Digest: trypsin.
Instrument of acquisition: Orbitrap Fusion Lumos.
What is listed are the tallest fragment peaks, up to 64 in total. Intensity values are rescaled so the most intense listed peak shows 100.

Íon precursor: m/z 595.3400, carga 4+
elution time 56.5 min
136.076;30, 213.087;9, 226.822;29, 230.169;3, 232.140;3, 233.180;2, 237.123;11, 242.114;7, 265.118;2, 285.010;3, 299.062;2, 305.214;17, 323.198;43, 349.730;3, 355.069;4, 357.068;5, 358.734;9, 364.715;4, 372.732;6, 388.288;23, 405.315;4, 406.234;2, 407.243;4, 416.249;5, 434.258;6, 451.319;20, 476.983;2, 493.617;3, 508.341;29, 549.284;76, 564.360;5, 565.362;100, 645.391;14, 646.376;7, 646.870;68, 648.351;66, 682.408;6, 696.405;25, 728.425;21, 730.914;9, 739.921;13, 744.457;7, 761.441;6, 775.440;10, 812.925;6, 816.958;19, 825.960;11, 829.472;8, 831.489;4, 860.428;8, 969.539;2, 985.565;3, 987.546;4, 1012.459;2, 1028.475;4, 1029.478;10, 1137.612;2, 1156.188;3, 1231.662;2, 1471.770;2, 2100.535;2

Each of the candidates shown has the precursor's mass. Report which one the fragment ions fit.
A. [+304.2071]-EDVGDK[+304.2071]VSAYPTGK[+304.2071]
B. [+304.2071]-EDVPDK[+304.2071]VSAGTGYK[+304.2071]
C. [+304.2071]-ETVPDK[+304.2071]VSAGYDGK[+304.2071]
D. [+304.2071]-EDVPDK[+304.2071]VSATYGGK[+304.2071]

D - [+304.2071]-EDVPDK[+304.2071]VSATYGGK[+304.2071].

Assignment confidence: 99%
Peak labels: 136.076 Imm-Y; 213.087 internal PD; 237.123 internal TY-28; 265.118 internal TY; 305.214 tag ion; 364.715 y4^2; 406.234 y5-18^2; 434.258 b1; 451.319 y1; 508.341 y2; 549.284 b2; 565.362 y3; 645.391 internal PDK[+304.2071]; 646.870 b6^2; 648.351 b3; 696.405 b7^2; 728.425 y4; 730.914 b8-18^2; 739.921 b8^2; 744.457 internal VPDK[+304.2071]; 775.440 b9^2; 816.958 b10-18^2; 825.960 b10^2; 829.472 y5; 831.489 internal PDK[+304.2071]VS; 860.428 b5; 969.539 y7-18; 987.546 y7